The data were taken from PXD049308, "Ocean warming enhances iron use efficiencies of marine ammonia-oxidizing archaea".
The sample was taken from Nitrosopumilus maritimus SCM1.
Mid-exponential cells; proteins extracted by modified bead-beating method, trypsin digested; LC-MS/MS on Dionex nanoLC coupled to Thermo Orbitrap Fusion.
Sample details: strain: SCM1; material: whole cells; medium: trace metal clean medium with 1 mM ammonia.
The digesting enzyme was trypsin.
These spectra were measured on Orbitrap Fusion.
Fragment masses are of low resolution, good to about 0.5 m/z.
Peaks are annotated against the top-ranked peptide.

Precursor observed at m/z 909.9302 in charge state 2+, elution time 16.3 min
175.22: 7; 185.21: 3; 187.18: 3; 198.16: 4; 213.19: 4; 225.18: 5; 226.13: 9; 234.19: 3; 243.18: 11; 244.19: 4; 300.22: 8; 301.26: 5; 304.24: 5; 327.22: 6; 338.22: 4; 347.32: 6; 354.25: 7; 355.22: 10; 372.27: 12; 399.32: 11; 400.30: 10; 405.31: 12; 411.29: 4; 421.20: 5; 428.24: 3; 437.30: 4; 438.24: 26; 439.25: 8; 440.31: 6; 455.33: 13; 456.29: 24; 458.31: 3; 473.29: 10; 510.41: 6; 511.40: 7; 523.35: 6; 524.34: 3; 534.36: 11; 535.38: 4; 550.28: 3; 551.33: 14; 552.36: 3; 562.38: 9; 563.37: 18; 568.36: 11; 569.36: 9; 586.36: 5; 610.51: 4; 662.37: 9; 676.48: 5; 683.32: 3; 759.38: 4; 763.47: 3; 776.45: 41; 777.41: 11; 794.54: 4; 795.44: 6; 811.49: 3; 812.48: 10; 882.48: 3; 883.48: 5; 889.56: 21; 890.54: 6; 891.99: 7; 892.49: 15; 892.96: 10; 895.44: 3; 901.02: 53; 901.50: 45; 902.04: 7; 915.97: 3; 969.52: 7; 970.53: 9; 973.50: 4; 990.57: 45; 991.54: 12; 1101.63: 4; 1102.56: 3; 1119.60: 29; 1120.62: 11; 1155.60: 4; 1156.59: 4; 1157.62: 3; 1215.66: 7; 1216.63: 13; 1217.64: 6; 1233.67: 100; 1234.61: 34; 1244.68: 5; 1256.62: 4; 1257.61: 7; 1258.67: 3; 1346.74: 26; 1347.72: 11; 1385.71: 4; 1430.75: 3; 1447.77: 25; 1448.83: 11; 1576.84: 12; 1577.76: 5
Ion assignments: 175.22 is y1 | 225.18 is b2-H2O | 226.13 is b2-NH3 | 243.18 is b2 | 304.24 is y2 | 354.25 is b3-H2O | 355.22 is b3-NH3 | 372.27 is b3 | 405.31 is y3 | 455.33 is b4-H2O | 456.29 is b4-NH3 | 473.29 is b4 | 534.36 is y4 | 535.38 is y4 isotope | 551.33 is y9-H2O^2 | 568.36 is b5-H2O | 586.36 is b5 | 662.37 is y5 | 683.32 is b6-NH3 | 759.38 is y6-NH3 | 776.45 is y6 | 777.41 is y6 isotope | 811.49 is b7-H2O | 812.48 is b7-NH3 | 889.56 is y7 | 890.54 is y7 isotope | 901.02 is precursor-H2O^2 | 973.50 is y8-NH3 | 990.57 is y8 | 991.54 is y8 isotope | 1101.63 is y9-H2O | 1119.60 is y9 | 1120.62 is y9 isotope | 1157.62 is b10 | 1215.66 is y10-H2O | 1216.63 is y10-NH3 | 1217.64 is y10-NH3 isotope | 1233.67 is y10 | 1234.61 is y10 isotope | 1346.74 is y11 | 1347.72 is y11 isotope | 1430.75 is y12-NH3 | 1447.77 is y12 | 1448.83 is y12 isotope | 1576.84 is y13 | 1577.76 is y13 isotope
Potential peptides:
1. QNETINETINQETER (confidence 99%)
Intensity explained: 65% | Backbone bonds with an ion: 13 of 14